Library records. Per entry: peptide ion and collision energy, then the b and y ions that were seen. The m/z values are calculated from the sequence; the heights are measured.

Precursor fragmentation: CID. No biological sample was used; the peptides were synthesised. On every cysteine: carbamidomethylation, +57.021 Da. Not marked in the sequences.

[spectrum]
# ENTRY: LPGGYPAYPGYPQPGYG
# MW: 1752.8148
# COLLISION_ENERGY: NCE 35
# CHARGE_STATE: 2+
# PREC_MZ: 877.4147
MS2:
Ion at 393.177, int. 32 = y_4
Ion at 488.250, int. 3 = b_5
Ion at 618.288, int. 32 = y_6
Ion at 656.340, int. 6 = b_7
Ion at 781.352, int. 5 = y_7
Ion at 819.404, int. 99 = b_8
Ion at 838.373, int. 2 = y_8
Ion at 935.426, int. 100 = y_9
Ion at 973.478, int. 4 = b_10
Ion at 1098.489, int. 5 = y_10
Ion at 1136.541, int. 49 = b_11
Ion at 1169.526, int. 1 = y_11
Ion at 1233.594, int. 2 = b_12
Ion at 1266.579, int. 5 = y_12
Ion at 1361.652, int. 50 = b_13

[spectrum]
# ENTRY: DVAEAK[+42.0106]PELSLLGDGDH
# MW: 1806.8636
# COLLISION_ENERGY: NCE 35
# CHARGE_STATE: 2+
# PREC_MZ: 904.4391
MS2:
Ion at 328.125, int. 1 = y_3
Ion at 415.182, int. 2 = b_4
Ion at 443.152, int. 2 = y_4
Ion at 486.219, int. 4 = b_5
Ion at 498.256, int. 2 = b_9++
Ion at 500.174, int. 9 = y_5
Ion at 541.772, int. 2 = b_10++
Ion at 576.780, int. 2 = y_11++
Ion at 613.258, int. 3 = y_6
Ion at 656.325, int. 43 = b_6
Ion at 661.833, int. 2 = y_12++
Ion at 697.352, int. 3 = y_13++
Ion at 726.342, int. 4 = y_7
Ion at 761.873, int. 8 = y_14++
Ion at 769.391, int. 1 = b_15++
Ion at 797.391, int. 8 = y_15++
Ion at 813.374, int. 10 = y_8
Ion at 846.926, int. 3 = y_16++
Ion at 882.420, int. 6 = b_8
Ion at 926.458, int. 3 = y_9
Ion at 995.504, int. 5 = b_9
Ion at 1082.536, int. 2 = b_10
Ion at 1152.553, int. 100 = y_11
Ion at 1195.620, int. 2 = b_11
Ion at 1308.705, int. 9 = b_12
Ion at 1322.659, int. 11 = y_12
Ion at 1365.726, int. 3 = b_13
Ion at 1393.696, int. 5 = y_13
Ion at 1480.753, int. 1 = b_14
Ion at 1522.738, int. 3 = y_14
Ion at 1652.801, int. 1 = b_16

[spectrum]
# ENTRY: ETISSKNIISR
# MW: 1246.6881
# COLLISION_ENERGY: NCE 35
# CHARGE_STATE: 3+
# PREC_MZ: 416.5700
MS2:
Ion at 175.119, int. 2 = y_1
Ion at 188.121, int. 8 = y_3++
Ion at 231.098, int. 1 = b_2
Ion at 244.663, int. 7 = y_4++
Ion at 262.151, int. 45 = y_2
Ion at 301.685, int. 5 = y_5++
Ion at 365.732, int. 11 = y_6++
Ion at 375.235, int. 100 = y_3
Ion at 409.248, int. 12 = y_7++
Ion at 437.237, int. 2 = b_8++
Ion at 452.764, int. 47 = y_8++
Ion at 488.319, int. 9 = y_4
Ion at 509.306, int. 16 = y_9++
Ion at 602.362, int. 3 = y_5

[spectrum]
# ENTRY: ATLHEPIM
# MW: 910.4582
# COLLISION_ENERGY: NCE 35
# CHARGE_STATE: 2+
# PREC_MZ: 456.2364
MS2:
Ion at 150.058, int. 27 = y_1
Ion at 173.092, int. 2 = b_2
Ion at 263.142, int. 3 = y_2
Ion at 325.169, int. 1 = b_6++
Ion at 360.195, int. 4 = y_3
Ion at 381.711, int. 18 = b_7++
Ion at 423.235, int. 2 = b_4
Ion at 552.278, int. 5 = b_5
Ion at 626.297, int. 1 = y_5
Ion at 649.330, int. 3 = b_6
Ion at 739.381, int. 7 = y_6
Ion at 762.414, int. 100 = b_7